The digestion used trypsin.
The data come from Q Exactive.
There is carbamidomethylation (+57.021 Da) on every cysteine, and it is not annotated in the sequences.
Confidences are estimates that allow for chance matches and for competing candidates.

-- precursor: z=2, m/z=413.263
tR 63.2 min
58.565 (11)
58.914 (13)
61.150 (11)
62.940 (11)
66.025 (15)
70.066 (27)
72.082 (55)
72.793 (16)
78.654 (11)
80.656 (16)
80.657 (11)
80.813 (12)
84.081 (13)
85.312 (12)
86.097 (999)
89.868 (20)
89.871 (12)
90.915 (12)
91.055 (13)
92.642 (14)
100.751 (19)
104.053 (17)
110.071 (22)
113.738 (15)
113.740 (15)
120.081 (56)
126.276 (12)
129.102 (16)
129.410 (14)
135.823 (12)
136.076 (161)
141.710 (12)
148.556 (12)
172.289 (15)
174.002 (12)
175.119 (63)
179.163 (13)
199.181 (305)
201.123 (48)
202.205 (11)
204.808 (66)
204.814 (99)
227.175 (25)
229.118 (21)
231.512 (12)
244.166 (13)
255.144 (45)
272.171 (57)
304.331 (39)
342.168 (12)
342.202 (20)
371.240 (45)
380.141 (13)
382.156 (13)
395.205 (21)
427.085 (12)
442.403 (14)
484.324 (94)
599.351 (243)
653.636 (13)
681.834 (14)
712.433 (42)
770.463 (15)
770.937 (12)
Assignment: LIDIVPR (toss-up, 50%); else LIDLVPR (toss-up, 50%)
Leucine and isoleucine cannot be told apart here.
Explained peaks, taking the likeliest candidate: 175.12 [y1+ +R] | 272.17 [y2+ +P] | 371.24 [y3+ +V] | 484.32 [y4+ +I] | 599.35 [y5+ +D] | 712.43 [y6+ +I] | 227.18 [b2+ +LI] | 342.20 [b3+ +D] | 255.14 [y2-NH3+] | 199.18 [a2+] | 201.12 [int ID-CO] | 229.12 [int ID] | 70.07 [imm. P] | 72.08 [imm. V] | 86.10 [imm. L/I]